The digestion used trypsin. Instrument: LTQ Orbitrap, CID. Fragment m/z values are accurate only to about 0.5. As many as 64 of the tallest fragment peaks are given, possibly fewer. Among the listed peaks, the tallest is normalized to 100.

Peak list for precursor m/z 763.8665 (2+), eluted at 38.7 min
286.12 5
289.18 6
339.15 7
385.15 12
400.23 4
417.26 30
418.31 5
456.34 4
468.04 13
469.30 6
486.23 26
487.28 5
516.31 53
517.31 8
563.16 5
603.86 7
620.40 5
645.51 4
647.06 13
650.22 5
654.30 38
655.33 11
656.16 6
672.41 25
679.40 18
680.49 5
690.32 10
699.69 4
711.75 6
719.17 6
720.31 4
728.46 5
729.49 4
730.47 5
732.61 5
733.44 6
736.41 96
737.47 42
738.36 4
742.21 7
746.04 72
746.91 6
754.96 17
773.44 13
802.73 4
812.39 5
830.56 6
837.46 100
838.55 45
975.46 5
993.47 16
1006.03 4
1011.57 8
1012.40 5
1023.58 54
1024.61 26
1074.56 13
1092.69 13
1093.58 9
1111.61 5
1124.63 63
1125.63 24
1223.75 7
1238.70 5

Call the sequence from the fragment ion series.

The precursor, m/z 763.8665 with charge state 2+, has neutral mass 1525.718 Da.

For the y series, read from the C-terminus and start from water plus a proton (19.018):
y2 289.18: +270.16 = perhaps N + R (order unknown)
y3 417.26: +128.08 = K/Q
y4 516.31: +99.05 = V
y5 679.40: +163.09 = Y
y6 736.41: +57.01 = G
y7 837.46: +101.05 = T
y8 1023.58: +186.12 = W
y9 1124.63: +101.05 = T
y10 1223.75: +99.12 = V
From the final y ion to the whole peptide (MH+): 302.98 = perhaps F + R, or M(+15.99) + R (order unknown)

b fragments, read from the N-terminus, starting with one proton (1.007):
b(n) 690.32: +689.31 = residues left unassigned
b(n) 1011.57: +321.25 = residues left unassigned
b(n) 1238.70: +227.13 = perhaps A + R, or K/Q + V, or L/I + N (order unknown)
Remaining mass between the last b ion and MH+ - H2O: 270.02 = perhaps N + R (order unknown)

These singly charged ions give only part of the sequence: {302.98}VTWTGYV(K/Q){270.16}.

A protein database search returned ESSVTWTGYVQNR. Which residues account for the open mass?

ESS accounts for the 302.98 gap (calc. 303.107).
NR accounts for the 270.16 gap (calc. 270.144).
Calculated mass 1525.716 Da; observed 1525.718 Da.

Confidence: high
Identified fragments: y2 = 289.18, y3 = 417.26, y4 = 516.31, y5 = 679.40, y6 = 736.41, y7 = 837.46, y8 = 1023.58, y9 = 1124.63, y10 = 1223.75, b6 = 690.32, b9 = 1011.57, b11 = 1238.70, y3-NH3 = 400.23, y11-H2O 2+ = 647.06, b3-H2O = 286.12, b4-H2O = 385.15, b5-H2O = 486.23, b6-H2O = 672.41, b7-H2O = 773.44, b9-H2O = 993.47, b10-H2O = 1092.69, p-H2O 2+ = 754.96, y3 isotope = 418.31, y4 isotope = 517.31, y5 isotope = 680.49, y6 isotope = 737.47, y7 isotope = 838.55, b9 isotope = 1012.40, y8 isotope = 1024.61, b10-H2O isotope = 1093.58, y9 isotope = 1125.63